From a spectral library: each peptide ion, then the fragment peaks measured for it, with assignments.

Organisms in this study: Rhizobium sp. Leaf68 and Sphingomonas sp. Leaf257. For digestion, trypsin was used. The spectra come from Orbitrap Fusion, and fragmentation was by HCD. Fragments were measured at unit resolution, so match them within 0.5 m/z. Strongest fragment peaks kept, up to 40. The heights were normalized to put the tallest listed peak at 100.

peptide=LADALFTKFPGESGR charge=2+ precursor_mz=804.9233
129.09  13
185.11  14 (b2)
300.18  49 (b3)
301.25  10
319.24  19 (y3)
324.13  15
343.22  20 (a4)
371.15  46 (b4)
372.13  10 (b4 M+1)
439.41  11 (y8^2)
456.24  25 (a5)
457.33  11
484.33  20 (b5)
542.37  9
563.34  9 (y10^2)
592.96  9
602.28  99 (y6)
603.29  42 (y6 M+1)
614.87  12
615.86  10
619.57  13
620.41  15
655.67  36 (y12^2)
675.61  16
676.53  22
713.22  29 (y13^2)
749.39  100 (y7)
750.36  30 (y7 M+1)
783.43  11
787.61  9
796.15  27 (parent-H2O^2)
877.44  41 (y8)
878.40  20 (y8 M+1)
978.54  46 (y9)
979.53  35 (y9 M+1)
1008.73  16
1045.36  26
1046.21  14
1125.61  19 (y10)
1126.60  22
Confidence: 0.99

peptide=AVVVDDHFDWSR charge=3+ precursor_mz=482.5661
129.14  10
143.13  100 (a2)
171.13  72 (b2)
175.09  14 (y1)
199.16  21
225.15  5
253.07  8
262.16  5 (y2)
322.17  8
368.08  8
424.25  42 (y6^2)
439.18  5
448.26  38 (y3)
449.23  8 (y3 M+1)
464.37  5
467.22  7
472.78  8 (y7-H2O^2)
476.67  5 (parent-H2O^3)
515.21  7
530.35  12 (y8-H2O^2)
538.26  6
539.36  49 (y8^2)
540.35  5
563.29  22 (y4)
566.22  5
567.09  9
579.91  10 (y9-H2O^2)
588.88  59 (y9^2)
629.27  6 (y10-H2O^2)
630.24  5
638.53  44 (y10^2)
710.37  47 (y5)
711.35  9 (y5 M+1)
722.34  6
772.45  6
847.45  19 (y6)
848.39  5 (y6 M+1)
962.43  10 (y7)
1077.42  20 (y8)
1078.42  6 (y8 M+1)
Confidence: 0.99